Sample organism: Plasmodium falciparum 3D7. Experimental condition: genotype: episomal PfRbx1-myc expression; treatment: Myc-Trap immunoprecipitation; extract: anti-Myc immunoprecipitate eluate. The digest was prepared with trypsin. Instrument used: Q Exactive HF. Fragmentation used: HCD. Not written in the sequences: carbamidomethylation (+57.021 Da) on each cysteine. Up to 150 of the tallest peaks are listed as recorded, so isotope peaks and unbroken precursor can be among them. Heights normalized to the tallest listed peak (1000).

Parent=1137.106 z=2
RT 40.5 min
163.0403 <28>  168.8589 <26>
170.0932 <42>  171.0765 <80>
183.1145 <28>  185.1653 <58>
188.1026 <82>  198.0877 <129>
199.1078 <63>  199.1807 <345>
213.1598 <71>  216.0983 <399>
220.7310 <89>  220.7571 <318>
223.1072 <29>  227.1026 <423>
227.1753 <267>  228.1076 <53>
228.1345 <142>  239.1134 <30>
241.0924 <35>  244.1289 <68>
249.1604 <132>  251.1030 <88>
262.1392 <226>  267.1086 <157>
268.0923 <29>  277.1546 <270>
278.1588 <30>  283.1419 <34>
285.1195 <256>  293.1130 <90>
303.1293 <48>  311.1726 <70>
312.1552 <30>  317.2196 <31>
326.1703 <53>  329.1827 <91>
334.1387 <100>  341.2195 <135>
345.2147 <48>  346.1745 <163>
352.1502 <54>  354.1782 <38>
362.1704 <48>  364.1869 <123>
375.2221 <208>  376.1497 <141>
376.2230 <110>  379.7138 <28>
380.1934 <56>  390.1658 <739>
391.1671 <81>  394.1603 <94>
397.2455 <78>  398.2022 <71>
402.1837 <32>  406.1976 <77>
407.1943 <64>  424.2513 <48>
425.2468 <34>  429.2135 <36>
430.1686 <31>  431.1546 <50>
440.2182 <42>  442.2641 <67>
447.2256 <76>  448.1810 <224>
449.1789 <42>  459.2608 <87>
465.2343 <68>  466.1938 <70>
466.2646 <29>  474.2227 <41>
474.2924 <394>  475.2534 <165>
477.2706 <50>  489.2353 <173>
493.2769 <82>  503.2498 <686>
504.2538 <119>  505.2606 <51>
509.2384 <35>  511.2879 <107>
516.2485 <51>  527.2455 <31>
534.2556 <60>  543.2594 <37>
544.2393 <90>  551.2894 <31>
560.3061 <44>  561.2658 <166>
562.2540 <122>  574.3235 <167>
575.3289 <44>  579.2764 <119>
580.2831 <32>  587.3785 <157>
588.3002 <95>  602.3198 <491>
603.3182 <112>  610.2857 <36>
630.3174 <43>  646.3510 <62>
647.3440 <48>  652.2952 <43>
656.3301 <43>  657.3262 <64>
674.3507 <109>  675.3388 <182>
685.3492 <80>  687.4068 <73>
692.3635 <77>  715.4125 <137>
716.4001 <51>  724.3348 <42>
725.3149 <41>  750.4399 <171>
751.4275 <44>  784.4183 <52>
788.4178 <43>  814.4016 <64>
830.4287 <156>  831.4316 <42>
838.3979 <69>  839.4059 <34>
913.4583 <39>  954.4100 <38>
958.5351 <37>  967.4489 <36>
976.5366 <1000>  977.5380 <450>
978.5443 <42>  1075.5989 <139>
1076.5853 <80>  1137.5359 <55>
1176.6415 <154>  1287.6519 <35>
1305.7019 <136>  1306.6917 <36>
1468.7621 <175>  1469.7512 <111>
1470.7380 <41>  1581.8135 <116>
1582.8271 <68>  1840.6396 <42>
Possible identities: {"IINTSYLYETVPEYIVLDK": "confident, 99%"}
Mods: none; Matched intensity: 55%; Bond coverage: 14 of 18; Protein: Hydroxymethyldihydropterin pyrophosphokinase-dihydropteroate synthase (PF3D7_0810800, Q8IAU3); Residues: 48-66; Precursor neutral mass: 2272.197 Da; Order taken from the database: S5-Y6, P12-E13, D18-K19
Identified fragments: 199.1807 a2, 227.1753 b2, 244.1289 y2-H2O, 262.1392 y2, 285.1195 internal NTS-H2O, 303.1293 internal NTS, 311.1726 internal INT-H2O, 326.1703 internal VPE, 329.1827 internal INT, 334.1387 internal TSY-H2O, 341.2195 b3, 346.1745 internal SYL-H2O, 352.1502 internal TSY, 364.1869 internal SYL, 375.2221 y3, 376.1497 internal YET-H2O, 376.2230 internal YIV, 390.1658 internal PEY, 391.1671 internal PEY iso1, 394.1603 internal YET, 406.1976 internal LYE, 424.2513 b4-H2O, 425.2468 b4-NH3, 440.2182 internal YLY, 442.2641 b4, 465.2343 internal TSYL, 466.1938 internal NTSY, 474.2924 y4, 489.2353 internal VPEY, 503.2498 internal PEYI, 504.2538 internal PEYI iso1, 505.2606 internal PEYI iso2, 511.2879 b5-H2O, 587.3785 y5, 602.3198 internal PEYIV, 603.3182 internal PEYIV iso1, 674.3507 b6-H2O, 675.3388 b6-NH3, 692.3635 b6, 750.4399 y6, 788.4178 b7-NH3, 958.5351 y8-H2O, 976.5366 y8, 977.5380 y8 iso1, 978.5443 y8 iso2, 1075.5989 y9, 1176.6415 y10, 1305.7019 y11, 1468.7621 y12, 1581.8135 y13, 1582.8271 y13 iso1